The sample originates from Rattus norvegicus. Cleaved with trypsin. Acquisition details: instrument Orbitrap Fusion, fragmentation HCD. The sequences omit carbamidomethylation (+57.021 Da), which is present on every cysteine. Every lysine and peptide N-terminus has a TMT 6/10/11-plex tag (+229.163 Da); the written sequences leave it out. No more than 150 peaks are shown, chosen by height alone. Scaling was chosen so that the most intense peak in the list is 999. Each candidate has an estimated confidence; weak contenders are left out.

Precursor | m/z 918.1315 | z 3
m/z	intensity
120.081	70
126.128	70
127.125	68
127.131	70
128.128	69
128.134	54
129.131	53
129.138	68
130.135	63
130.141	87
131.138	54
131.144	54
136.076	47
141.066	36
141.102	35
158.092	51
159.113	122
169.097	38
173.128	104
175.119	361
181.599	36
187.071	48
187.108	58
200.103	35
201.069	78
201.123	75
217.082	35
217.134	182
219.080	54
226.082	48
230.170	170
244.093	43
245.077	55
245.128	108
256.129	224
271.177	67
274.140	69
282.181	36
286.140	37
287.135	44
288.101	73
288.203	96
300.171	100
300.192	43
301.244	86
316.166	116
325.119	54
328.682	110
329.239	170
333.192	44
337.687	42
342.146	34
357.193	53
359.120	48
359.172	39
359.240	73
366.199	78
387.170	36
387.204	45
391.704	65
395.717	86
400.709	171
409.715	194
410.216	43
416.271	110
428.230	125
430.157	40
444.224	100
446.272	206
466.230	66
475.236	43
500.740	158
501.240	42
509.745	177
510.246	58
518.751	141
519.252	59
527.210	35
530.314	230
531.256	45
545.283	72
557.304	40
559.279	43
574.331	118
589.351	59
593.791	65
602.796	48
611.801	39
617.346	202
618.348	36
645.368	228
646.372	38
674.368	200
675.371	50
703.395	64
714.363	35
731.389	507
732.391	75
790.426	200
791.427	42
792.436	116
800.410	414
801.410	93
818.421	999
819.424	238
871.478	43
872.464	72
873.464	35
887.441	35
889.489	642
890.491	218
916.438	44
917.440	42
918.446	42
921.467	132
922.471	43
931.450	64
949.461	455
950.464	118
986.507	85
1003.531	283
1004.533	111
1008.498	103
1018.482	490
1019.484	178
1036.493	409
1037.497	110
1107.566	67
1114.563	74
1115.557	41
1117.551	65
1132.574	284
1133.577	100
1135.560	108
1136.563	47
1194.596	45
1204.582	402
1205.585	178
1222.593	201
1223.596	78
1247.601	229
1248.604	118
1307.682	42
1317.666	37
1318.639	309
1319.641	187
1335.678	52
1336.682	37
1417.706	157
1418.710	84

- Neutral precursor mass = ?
  (m/z − 1.00728) × 3 = 2751.373 Da.

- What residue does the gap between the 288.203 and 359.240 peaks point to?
  Observed 71.037, residue mass 71.037, matched to alanine (A).

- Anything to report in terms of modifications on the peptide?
  No modification to report.

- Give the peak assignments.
  175.119: y1 +R | 288.203: y2 +L | 359.240: y3 +A | 446.272: y4 +S | 574.331: y5 +Q | 645.368: y6 +A | 792.436: y7 +F | 889.489: y8 +P | 1003.531: y9 +N | 1132.574: y10 +E | 1247.601: y11 +D | 1318.639: y12 +A | 1417.706: y13 +V | 329.239: b1 +V | 416.271: b2 +S | 530.314: b3 +N | 617.346: b4 +S | 674.368: b5 +G | 731.389: b6 +G | 818.421: b7 +S | 949.461: b8 +M | 1036.493: b9 +S | 1135.560: b10 +V | 1222.593: b11 +S | 1335.678: b12 +L | 158.092: y1-NH3 | 271.177: y2-NH3 | 557.304: y5-NH3 | 871.478: y8-H2O | 872.464: y8-NH3 | 986.507: y9-NH3 | 1114.563: y10-H2O | 714.363: b6-NH3 | 800.410: b7-H2O | 931.450: b8-H2O | 1018.482: b9-H2O | 1117.551: b10-H2O | 1204.582: b11-H2O | 1317.666: b12-H2O | 301.244: a1 | 589.351: a4 | 646.372: a5 | 703.395: a6 | 790.426: a7 | 921.467: a8 | 1008.498: a9 | 1107.566: a10 | 1194.596: a11 | 1307.682: a12 | 159.113: int(SV-CO) | 169.097: int(SV-H2O) | 173.128: int(SL-CO) | 187.071: int(AD) | 187.108: int(SV) | 200.103: int(AQ) | 201.069: int(SM-H2O) | 201.123: int(SL) | 217.082: int(DE-CO) | 217.134: int(PF-CO) | 219.080: int(SM) | 226.082: int(EN-H2O) | 244.093: int(EN) | 245.077: int(DE) | 245.128: int(PF) | 256.129: int(SVS-H2O) | 274.140: int(SVS) | 282.181: int(VSL-H2O) | 286.140: int(VAD) | 287.135: int(AQS) | 300.192: int(VSL) | 316.166: int(PFA) | 359.120: int(DEN) | 359.172: int(NPF) | 430.157: int(ADEN) | 444.224: int(PFAQ) | 531.256: int(PFAQS) | 120.081: immonium F | 230.170: tag ion | 126.128: reporter ion | 127.125: reporter ion | 127.131: reporter ion | 128.128: reporter ion | 128.134: reporter ion | 129.131: reporter ion | 129.138: reporter ion | 130.135: reporter ion | 130.141: reporter ion | 131.138: reporter ion | 131.144: reporter ion | 618.348: b4 13C | 675.371: b5 13C | 732.391: b6 13C | 791.427: a7 13C | 801.410: b7-H2O 13C | 819.424: b7 13C | 873.464: y8-NH3 13C | 890.491: y8 13C | 922.471: a8 13C | 950.464: b8 13C | 1004.533: y9 13C | 1019.484: b9-H2O 13C | 1037.497: b9 13C | 1115.557: y10-H2O 13C | 1133.577: y10 13C | 1136.563: b10 13C | 1205.585: b11-H2O 13C | 1223.596: b11 13C | 1248.604: y11 13C | 1319.641: y12 13C | 1336.682: b12 13C | 1418.710: y13 13C

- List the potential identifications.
  VSNSGGSMSVSLVADENPFAQSALR
Estimated confidence: 99%